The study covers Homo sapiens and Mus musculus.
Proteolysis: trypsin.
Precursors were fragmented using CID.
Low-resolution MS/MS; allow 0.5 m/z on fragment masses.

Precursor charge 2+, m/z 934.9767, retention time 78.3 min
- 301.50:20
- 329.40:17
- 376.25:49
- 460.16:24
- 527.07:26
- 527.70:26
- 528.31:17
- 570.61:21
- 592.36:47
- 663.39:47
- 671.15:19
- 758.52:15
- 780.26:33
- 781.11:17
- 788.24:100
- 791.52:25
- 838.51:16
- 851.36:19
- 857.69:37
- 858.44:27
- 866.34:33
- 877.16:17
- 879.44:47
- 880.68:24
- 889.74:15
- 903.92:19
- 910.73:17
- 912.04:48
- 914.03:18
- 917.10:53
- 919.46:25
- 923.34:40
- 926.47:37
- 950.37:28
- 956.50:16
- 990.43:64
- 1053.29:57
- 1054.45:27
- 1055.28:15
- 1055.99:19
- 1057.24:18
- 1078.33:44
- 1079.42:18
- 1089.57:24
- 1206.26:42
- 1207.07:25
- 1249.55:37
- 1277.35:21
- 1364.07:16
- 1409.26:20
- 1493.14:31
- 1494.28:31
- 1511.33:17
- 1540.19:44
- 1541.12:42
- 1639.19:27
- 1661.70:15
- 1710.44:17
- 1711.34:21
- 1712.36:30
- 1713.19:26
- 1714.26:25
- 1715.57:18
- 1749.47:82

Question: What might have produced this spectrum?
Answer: (tmt)-VMC(cam)C(cam)VAQQASEK(tmt) 99%

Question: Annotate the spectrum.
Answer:
329.40,b1
376.25,y1
460.16,b2
592.36,y3
663.39,y4
780.26,b4
781.11,b4 isotope
791.52,y5
851.36,a5
879.44,b5
919.46,y6
950.37,b6
990.43,y7
1078.33,b7
1079.42,b7 isotope
1089.57,y8
1206.26,b8
1207.07,b8 isotope
1249.55,y9
1277.35,b9

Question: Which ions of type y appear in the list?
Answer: y1, y3, y4, y5, y6, y7, y8 and y9.

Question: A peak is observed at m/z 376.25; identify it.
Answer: mz=376.25; ion=y1; description=the last residue (K), charge 1+

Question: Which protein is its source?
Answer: Tubulin-specific chaperone D (Tbcd, Q8BYA0, Mus musculus), residues 905 to 916.